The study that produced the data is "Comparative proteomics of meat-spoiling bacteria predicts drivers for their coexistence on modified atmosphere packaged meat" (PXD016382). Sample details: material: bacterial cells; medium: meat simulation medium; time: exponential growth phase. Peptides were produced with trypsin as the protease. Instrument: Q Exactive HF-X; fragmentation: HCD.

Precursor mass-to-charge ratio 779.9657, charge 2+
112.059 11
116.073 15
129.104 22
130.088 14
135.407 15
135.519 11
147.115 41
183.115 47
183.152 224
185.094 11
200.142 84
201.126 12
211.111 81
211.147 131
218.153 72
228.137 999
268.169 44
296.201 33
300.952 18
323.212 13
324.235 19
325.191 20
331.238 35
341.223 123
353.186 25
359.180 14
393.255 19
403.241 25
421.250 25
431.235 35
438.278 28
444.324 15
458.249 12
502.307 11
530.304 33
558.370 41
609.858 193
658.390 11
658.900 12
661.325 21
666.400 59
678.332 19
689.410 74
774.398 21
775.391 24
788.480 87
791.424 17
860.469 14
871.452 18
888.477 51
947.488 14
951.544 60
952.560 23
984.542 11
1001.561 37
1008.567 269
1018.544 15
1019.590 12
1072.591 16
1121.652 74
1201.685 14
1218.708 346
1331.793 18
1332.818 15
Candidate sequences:
1. LNLPIGYVMNLIAK (99%)
Elemental formula: C73H123N17O18S
Calculated monoisotopic mass: 1557.8953 Da
Precursor mass error: +13.8 ppm
Intensity explained: 86%
Order taken from the database: L1-N2
Fragment annotation:
112.059 11 unassigned
116.073 15 unassigned
129.104 22 y1-H2O
130.088 14 y1-NH3
135.407 15 unassigned
135.519 11 unassigned
147.115 41 y1
183.115 47 unassigned
183.152 224 int(LP-CO)
185.094 11 unassigned
200.142 84 a2
201.126 12 y2-NH3
211.111 81 b2-NH3
211.147 131 int(LP)
218.153 72 y2
228.137 999 b2
268.169 44 int(PIG)
296.201 33 unassigned
300.952 18 unassigned
323.212 13 b3-H2O
324.235 19 int(LPI)
325.191 20 int(NLP)
331.238 35 y3
341.223 123 b3
353.186 25 unassigned
359.180 14 int(MNL)
393.255 19 unassigned
403.241 25 unassigned
421.250 25 b4-NH3
431.235 35 int(PIGY)
438.278 28 b4
444.324 15 y4
458.249 12 int(VMNL)
502.307 11 unassigned
530.304 33 int(PIGYV)
558.370 41 y5
609.858 193 y11^2
658.390 11 unassigned
658.900 12 unassigned
661.325 21 unassigned
666.400 59 y12^2
678.332 19 unassigned
689.410 74 y6
774.398 21 unassigned
775.391 24 unassigned
788.480 87 y7
791.424 17 unassigned
860.469 14 unassigned
871.452 18 unassigned
888.477 51 unassigned
947.488 14 unassigned
951.544 60 y8
952.560 23 unassigned
984.542 11 b9-NH3
1001.561 37 b9
1008.567 269 y9
1018.544 15 unassigned
1019.590 12 unassigned
1072.591 16 unassigned
1121.652 74 y10
1201.685 14 y11-NH3
1218.708 346 y11
1331.793 18 y12
1332.818 15 unassigned